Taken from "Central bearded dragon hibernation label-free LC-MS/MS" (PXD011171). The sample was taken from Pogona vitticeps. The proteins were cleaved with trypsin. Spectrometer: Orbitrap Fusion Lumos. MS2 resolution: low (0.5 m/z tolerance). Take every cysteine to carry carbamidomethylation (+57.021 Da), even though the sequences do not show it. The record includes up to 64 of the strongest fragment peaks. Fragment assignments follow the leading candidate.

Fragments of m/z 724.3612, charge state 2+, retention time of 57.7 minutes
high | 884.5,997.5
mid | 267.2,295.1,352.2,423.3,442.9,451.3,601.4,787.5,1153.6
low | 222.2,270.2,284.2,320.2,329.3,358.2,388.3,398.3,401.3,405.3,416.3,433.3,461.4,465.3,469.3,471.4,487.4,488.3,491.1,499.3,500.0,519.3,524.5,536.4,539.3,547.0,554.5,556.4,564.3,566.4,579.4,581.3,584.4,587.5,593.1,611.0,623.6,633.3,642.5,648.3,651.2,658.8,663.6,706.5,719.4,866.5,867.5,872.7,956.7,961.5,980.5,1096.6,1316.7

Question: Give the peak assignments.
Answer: a2 (267.2), b2 (295.1), y3 (329.3), b3 (352.2), y4 (416.3), a4 (423.3), b4-H2O (433.3), y8²⁺ (442.9), b4 (451.3), y5 (487.4), y5+i (488.3), y9²⁺ (499.3), a5 (536.4), b5 (564.3), y6 (601.4), y7 (787.5), y8-NH3 (867.5), y8 (884.5), y9 (997.5), y10 (1096.6), y11 (1153.6), y12 (1316.7)

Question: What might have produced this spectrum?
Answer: MYGVLPWNASPGR [confident, 99%]

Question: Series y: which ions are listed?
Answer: y3, y4, y5, y6, y7, y8, y9, y10, y11 and y12.

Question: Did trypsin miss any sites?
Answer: It has none.

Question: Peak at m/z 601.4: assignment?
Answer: For m/z 601.4, the assignment is y6: the last 6 residues (NASPGR), charge 1+.

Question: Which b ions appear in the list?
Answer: b2, b3, b4 and b5.